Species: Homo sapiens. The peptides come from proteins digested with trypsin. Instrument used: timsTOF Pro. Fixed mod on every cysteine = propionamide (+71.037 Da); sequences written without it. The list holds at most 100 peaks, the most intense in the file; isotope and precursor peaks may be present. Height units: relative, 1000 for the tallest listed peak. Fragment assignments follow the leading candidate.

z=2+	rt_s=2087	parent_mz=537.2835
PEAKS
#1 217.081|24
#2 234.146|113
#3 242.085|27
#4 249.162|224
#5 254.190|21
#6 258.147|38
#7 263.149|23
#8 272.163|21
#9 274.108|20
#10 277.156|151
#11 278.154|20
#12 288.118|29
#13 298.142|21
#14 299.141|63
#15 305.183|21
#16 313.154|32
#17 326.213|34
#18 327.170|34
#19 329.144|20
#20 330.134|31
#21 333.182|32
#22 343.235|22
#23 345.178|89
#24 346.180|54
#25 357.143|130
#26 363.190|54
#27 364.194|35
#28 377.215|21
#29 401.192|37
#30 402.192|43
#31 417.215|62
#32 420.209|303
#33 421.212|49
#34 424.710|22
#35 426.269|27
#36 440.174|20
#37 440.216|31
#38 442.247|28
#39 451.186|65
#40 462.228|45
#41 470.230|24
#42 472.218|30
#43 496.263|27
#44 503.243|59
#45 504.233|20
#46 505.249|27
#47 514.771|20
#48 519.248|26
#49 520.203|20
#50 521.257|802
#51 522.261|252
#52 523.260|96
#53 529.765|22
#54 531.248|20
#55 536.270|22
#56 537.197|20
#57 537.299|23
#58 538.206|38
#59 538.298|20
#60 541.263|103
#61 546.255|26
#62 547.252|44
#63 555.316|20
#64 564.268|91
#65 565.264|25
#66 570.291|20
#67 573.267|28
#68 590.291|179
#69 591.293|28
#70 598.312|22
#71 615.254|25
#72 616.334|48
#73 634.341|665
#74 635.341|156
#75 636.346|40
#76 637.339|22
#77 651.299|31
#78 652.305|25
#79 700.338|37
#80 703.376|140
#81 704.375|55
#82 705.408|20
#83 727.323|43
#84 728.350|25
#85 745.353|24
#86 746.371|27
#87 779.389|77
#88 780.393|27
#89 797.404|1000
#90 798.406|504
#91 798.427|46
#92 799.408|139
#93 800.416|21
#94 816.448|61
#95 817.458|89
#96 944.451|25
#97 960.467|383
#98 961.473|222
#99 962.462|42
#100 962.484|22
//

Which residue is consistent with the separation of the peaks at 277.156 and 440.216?
The gap comes to 163.060. The residue that fits is tyrosine (Y), residue mass 163.063.

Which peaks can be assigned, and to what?
234.146: y_2
363.190: y_3
420.209: y_4
521.257: y_5
634.341: y_6
797.404: y_7
960.467: y_8
277.156: b_2
440.216: b_3
345.178: y_3-H2O
503.243: y_5-H2O
504.233: y_5-NH3
616.334: y_6-H2O
779.389: y_7-H2O
249.162: a_2
217.081: internal ES
272.163: internal ITG
288.118: internal TGE
541.263: internal YYIT
421.212: y_4 isotope
522.261: y_5 isotope
523.260: y_5 2nd isotope
635.341: y_6 isotope
636.346: y_6 2nd isotope
780.393: y_7-H2O isotope
798.406: y_7 isotope
799.408: y_7 2nd isotope
800.416: y_7 3rd isotope
961.473: y_8 isotope
962.484: y_8 2nd isotope

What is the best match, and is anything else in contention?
{"IYYITGESK": "99%"}